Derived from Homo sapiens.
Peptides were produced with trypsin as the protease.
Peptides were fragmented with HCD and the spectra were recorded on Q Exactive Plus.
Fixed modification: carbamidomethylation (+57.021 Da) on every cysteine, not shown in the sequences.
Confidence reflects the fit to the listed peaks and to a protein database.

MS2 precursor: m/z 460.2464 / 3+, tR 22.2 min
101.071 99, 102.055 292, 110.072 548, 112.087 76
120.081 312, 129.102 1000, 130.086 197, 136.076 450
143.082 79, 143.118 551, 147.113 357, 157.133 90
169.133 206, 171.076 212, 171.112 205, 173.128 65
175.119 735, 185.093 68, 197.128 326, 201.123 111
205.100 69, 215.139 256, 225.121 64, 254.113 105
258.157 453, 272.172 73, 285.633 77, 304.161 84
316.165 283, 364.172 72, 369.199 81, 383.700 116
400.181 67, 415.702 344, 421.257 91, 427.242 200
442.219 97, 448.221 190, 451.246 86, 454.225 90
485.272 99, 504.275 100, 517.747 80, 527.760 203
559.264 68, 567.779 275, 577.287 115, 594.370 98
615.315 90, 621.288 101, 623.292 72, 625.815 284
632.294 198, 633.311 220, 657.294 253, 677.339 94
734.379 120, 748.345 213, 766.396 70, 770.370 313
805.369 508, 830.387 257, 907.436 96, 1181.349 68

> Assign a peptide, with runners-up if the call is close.
KPVFHLSHEER (99%)

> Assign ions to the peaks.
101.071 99 ?, 102.055 292 Imm-E, 110.072 548 Imm-H, 112.087 76 Imm-R-NH3
120.081 312 Imm-F, 129.102 1000 ?, 130.086 197 ?, 136.076 450 ?
143.082 79 ?, 143.118 551 ?, 147.113 357 ?, 157.133 90 ?
169.133 206 ?, 171.076 212 ?, 171.112 205 ?, 173.128 65 ?
175.119 735 y1, 185.093 68 ?, 197.128 326 ?, 201.123 111 ?
205.100 69 ?, 215.139 256 ?, 225.121 64 ?, 254.113 105 ?
258.157 453 ?, 272.172 73 ?, 285.633 77 y4^2, 304.161 84 y2
316.165 283 ?, 364.172 72 ?, 369.199 81 ?, 383.700 116 ?
400.181 67 ?, 415.702 344 ?, 421.257 91 ?, 427.242 200 ?
442.219 97 ?, 448.221 190 ?, 451.246 86 ?, 454.225 90 y7^2
485.272 99 ?, 504.275 100 ?, 517.747 80 ?, 527.760 203 y8^2
559.264 68 ?, 567.779 275 ?, 577.287 115 y9^2, 594.370 98 ?
615.315 90 ?, 621.288 101 ?, 623.292 72 ?, 625.815 284 y10^2
632.294 198 ?, 633.311 220 ?, 657.294 253 y5, 677.339 94 ?
734.379 120 ?, 748.345 213 ?, 766.396 70 ?, 770.370 313 y6
805.369 508 ?, 830.387 257 ?, 907.436 96 y7, 1181.349 68 ?